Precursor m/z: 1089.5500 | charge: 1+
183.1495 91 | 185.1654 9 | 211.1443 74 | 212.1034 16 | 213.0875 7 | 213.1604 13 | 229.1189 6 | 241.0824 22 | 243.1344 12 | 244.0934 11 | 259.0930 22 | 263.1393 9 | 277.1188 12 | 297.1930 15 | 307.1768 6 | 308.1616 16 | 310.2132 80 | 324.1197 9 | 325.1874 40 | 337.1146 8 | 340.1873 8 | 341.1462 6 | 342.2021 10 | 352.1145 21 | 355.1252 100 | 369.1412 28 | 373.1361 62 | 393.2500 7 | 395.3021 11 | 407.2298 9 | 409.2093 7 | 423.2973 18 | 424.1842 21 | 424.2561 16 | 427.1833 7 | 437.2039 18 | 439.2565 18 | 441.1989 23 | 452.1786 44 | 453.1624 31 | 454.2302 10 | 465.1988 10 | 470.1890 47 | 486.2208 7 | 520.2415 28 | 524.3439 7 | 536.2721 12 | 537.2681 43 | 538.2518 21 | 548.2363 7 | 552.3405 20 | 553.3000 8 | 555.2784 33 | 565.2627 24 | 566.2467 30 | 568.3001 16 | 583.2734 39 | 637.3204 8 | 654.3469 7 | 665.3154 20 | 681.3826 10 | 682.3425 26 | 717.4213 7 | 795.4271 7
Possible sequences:
* EENPIVLEF 99%
Chemical formula: C50H76N10O17
Calculated mass: 1088.5390 Da
Precursor mass error: +3.4 ppm
Matched intensity: 44%
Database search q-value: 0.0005
Protein match: Kanadaptin (SLC4A1AP, Q9BWU0)
Species: Homo sapiens
Neutral mass: 1088.543 Da
Peak labels:
y6	717.4213
b2	259.0930
b3	373.1361
b4	470.1890
b5	583.2734
b6	682.3425
b7	795.4271
y2-H2O	277.1188
b4-H2O	452.1786
b4-NH3	453.1624
b5-H2O	565.2627
b5-NH3	566.2467
b6-NH3	665.3154
a5	555.2784
a6	654.3469
int. PIV	310.2132
int. NPI	325.1874
int. ENP	341.1462
int. VLE	342.2021
int. PIVL	423.2973
int. NPIV	424.2561
int. ENPI	454.2302
int. PIVLE	552.3405

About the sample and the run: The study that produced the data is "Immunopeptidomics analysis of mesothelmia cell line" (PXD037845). The biological source of the sample is Homo sapiens. Keep in mind that nobody digested this sample with a protease before measuring it. The mass spectrometer used for acquisition was Orbitrap Fusion.